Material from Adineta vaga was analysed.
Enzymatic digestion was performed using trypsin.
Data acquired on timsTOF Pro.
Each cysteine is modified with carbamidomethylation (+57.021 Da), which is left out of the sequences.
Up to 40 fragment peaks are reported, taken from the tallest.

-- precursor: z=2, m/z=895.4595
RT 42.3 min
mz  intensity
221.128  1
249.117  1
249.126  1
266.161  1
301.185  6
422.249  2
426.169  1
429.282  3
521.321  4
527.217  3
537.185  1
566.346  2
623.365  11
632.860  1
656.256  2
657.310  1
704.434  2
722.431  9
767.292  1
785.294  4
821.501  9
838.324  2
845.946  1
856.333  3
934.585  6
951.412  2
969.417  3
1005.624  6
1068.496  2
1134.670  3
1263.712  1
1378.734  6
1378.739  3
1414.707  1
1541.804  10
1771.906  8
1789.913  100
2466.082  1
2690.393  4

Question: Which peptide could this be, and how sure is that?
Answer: TFYDEEALVVGHKPGK [99%]

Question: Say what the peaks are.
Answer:
| m/z | ion |
|---|---|
| 221.128 | a(2) |
| 249.126 | b(2) |
| 266.161 | internal HK |
| 301.185 | y(3) |
| 422.249 | internal VGHK |
| 426.169 | internal FYD |
| 429.282 | y(4) |
| 527.217 | b(4) |
| 537.185 | internal YDEE |
| 566.346 | y(5) |
| 623.365 | y(6) |
| 656.256 | b(5) |
| 722.431 | y(7) |
| 767.292 | b(6)-H2O |
| 785.294 | b(6) |
| 821.501 | y(8) |
| 838.324 | b(7)-H2O |
| 856.333 | b(7) |
| 934.585 | y(9) |
| 951.412 | b(8)-H2O |
| 969.417 | b(8) |
| 1005.624 | y(10) |
| 1068.496 | b(9) |
| 1134.670 | y(11) |
| 1263.712 | y(12) |
| 1378.734 | y(13) |
| 1541.804 | y(14) |
| 1789.913 | prec |

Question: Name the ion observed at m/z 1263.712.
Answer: m/z 1263.712 is identified as y(12), representing the last 12 residues (EEALVVGHKPGK), charge 1+.

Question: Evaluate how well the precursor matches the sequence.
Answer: Expected m/z 895.4596; deviation -0.1 ppm.